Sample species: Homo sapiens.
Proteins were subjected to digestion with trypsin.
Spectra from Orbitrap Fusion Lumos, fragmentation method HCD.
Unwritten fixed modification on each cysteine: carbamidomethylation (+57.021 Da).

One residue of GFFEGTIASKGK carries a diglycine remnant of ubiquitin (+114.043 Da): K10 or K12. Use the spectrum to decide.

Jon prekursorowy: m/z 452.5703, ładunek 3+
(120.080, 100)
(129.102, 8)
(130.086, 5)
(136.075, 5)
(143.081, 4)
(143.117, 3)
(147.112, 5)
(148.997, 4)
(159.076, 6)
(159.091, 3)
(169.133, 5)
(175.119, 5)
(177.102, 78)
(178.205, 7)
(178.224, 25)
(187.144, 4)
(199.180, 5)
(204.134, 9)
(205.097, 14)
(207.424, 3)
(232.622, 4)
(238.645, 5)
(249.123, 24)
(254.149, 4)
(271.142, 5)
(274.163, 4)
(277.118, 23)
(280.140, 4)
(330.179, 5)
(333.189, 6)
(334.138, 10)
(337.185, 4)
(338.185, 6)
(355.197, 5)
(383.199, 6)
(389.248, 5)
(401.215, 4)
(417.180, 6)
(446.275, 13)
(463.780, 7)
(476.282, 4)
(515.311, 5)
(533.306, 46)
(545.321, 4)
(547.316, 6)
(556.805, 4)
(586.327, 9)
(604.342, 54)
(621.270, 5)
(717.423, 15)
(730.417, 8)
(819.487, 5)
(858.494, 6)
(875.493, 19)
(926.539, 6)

K10 fits y1 at 147.112 and y2 at 204.134; the alternative, K12, fails to. Result: site K10, GFFEGTIASK(gg)GK.

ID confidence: confident
Assignments:
147.112  y1
204.134  y2
446.275  y3
533.306  y4
604.342  y5
717.423  y6
875.493  y8
205.097  b2
129.102  y1-H2O
130.086  y1-NH3
586.327  y5-H2O
621.270  b6-H2O
177.102  a2
159.076  int(GT)
249.123  int(FE-CO)
277.118  int(FE)
330.179  int(SK(gg))
334.138  int(FEG)
401.215  int(ASK(gg))
120.080  immonium F